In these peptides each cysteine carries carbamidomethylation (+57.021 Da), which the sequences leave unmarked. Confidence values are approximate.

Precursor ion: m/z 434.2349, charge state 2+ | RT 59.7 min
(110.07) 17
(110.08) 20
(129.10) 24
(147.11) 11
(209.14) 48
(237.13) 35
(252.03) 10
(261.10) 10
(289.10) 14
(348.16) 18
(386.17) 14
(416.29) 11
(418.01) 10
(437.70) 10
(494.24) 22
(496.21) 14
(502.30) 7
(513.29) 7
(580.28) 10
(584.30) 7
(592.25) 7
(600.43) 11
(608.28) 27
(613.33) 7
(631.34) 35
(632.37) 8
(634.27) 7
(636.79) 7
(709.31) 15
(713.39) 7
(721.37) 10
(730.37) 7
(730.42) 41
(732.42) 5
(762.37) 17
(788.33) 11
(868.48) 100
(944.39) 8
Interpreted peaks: 147.11 (y1), 502.30 (y4), 631.34 (y5), 730.42 (y6), 237.13 (b2), 494.24 (b4), 608.28 (b5), 721.37 (b6), 129.10 (y1-H2O), 613.33 (y5-H2O), 713.39 (y6-NH3), 209.14 (a2)
Candidate: HVEQNLK
Probability correct: 99%
Chemical formula: C37H62N12O12; Mass error: -6.6 ppm; Matched intensity: 42%; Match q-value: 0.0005; Order taken from the database: none

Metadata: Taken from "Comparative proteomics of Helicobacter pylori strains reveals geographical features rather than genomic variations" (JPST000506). Proteolysis was carried out with trypsin.